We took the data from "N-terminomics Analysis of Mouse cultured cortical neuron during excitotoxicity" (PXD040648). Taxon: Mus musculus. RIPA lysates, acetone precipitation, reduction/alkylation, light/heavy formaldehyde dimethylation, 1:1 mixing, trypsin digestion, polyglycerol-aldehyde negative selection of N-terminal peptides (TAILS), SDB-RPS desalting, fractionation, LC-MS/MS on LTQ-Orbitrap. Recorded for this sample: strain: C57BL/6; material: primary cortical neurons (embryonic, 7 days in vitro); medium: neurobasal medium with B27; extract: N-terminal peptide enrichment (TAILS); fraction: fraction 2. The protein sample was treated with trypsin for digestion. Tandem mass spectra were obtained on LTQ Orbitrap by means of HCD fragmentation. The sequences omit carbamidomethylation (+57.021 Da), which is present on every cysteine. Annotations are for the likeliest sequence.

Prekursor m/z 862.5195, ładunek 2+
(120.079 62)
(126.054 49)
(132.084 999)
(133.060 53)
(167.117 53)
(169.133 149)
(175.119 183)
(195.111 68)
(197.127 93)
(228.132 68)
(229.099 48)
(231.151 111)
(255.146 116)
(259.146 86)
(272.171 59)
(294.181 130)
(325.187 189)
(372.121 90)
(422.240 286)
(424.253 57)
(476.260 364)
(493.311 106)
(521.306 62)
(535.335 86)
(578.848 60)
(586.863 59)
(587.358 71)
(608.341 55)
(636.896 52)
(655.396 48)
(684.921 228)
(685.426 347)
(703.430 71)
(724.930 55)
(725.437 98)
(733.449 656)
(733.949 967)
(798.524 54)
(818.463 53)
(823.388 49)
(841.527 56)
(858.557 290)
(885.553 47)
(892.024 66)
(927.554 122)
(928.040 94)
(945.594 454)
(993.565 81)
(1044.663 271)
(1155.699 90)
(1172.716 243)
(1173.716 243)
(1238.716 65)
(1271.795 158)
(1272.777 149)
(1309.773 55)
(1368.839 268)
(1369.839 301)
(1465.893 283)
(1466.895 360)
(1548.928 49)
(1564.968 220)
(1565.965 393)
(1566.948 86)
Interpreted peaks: 175.119: y1+ +R, 535.335: y4+ +K(+28.03)FG, 858.557: y7+ +PLI, 945.594: y8+ +S, 1044.663: y9+ +V, 1172.716: y10+ +Q, 586.863: y10++, 1271.795: y11+ +V, 1368.839: y12+ +P, 684.921: y12++, 1465.893: y13+ +P, 733.449: y13++, 1564.968: y14+ +V, 259.146: b2+ +(+28.03)-MV, 841.527: y7-NH3+, 1155.699: y10-NH3+, 724.930: y13-NH3++, 132.084: a1+, 231.151: a2+, 169.133: int(VP-CO), 197.127: int(VP), 294.181: int(VPP), 325.187: int(PVQ), 422.240: int(PPVQ), 424.253: int(PVQV), 521.306: int(PPVQV), 608.341: int(PPVQVS), 120.079: immonium F, 685.426: y12++ 13C, 733.949: y13++ 13C, 1173.716: y10+ 13C, 1369.839: y12+ 13C, 1466.895: y13+ 13C, 1565.965: y14+ 13C
Likeliest peptide: (+28.03)-MVPPVQVSPLIK(+28.03)FGR
Match probability: 90%
Backbone bonds with an ion: 10 of 14
Source protein: ATP synthase F(0) complex subunit e, mitochondrial (Atp5me, Q06185)
Position in protein: 1-15
Organism: Mus musculus
Observed mass: 1723.024 Da
Order not shown by the fragments: P9-I11, K12-G14